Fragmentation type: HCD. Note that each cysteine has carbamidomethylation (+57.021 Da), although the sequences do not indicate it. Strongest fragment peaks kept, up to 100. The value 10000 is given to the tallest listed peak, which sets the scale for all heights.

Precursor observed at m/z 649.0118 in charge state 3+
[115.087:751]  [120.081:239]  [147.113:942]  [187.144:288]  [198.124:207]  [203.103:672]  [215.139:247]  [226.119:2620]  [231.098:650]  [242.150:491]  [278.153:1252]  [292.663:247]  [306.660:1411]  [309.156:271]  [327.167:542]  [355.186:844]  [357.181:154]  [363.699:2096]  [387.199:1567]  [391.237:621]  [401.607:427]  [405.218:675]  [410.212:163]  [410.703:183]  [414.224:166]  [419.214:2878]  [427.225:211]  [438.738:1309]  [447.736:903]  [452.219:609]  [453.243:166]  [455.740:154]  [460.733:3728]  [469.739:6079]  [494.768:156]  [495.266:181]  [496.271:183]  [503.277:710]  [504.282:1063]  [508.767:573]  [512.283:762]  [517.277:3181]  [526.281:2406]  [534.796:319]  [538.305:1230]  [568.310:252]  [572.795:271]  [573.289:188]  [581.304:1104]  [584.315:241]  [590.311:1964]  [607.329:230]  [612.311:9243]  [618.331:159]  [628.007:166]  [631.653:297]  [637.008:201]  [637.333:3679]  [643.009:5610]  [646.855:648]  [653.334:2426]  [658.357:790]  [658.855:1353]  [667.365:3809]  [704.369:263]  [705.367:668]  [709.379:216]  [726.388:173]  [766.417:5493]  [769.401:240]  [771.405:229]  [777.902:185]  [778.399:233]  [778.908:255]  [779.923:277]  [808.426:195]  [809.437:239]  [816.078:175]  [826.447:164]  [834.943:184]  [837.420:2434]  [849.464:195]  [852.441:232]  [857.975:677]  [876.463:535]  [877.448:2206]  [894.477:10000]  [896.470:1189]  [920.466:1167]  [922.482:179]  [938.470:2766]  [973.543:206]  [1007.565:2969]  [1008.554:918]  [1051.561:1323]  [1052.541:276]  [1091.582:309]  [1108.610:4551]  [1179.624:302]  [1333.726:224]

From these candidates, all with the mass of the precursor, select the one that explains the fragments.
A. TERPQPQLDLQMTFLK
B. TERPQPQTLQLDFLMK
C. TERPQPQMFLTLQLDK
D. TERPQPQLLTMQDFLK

The answer is B.

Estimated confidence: 0.99
Peaks accounted for:
mz,ion
120.08,immonium F
147.11,y1
187.14,TL-CO internal
198.12,PQ-CO internal
203.10,a2
215.14,TL internal
226.12,PQ internal
231.10,b2
242.15,LQ internal
278.15,y2
306.66,b5(2+)
327.17,y5(2+)
355.19,b6(2+)
387.20,b3
391.24,y3
410.21,b7-H2O(2+)
410.70,b7-NH3(2+)
419.21,b7(2+)
438.74,y7-H2O(2+)
447.74,y7(2+)
460.73,b8-H2O(2+)
469.74,b8(2+)
504.28,y8(2+)
517.28,b9-H2O(2+)
526.28,b9(2+)
538.31,y4
568.31,PQTLQ internal
581.30,b10-H2O(2+)
584.32,a5
590.31,b10(2+)
612.31,b5
643.01,precursor-H2O(3+)
646.86,b11(2+)
653.33,y5
658.36,y11-H2O(2+)
658.86,y11-NH3(2+)
667.37,y11(2+)
704.37,b12(2+)
766.42,y6
771.41,y13-NH3(2+)
777.90,b13(2+)
778.40,b13(2+) M+1
779.92,y13(2+)
837.42,b7
849.46,y14-NH3(2+)
857.98,y14(2+)
876.46,y7-H2O
877.45,y7-NH3
894.48,y7
920.47,b8-H2O
922.48,y15(2+)
938.47,b8
1007.57,y8
1051.56,b9
1091.58,y9-NH3
1108.61,y9
1179.62,b10
1333.73,y11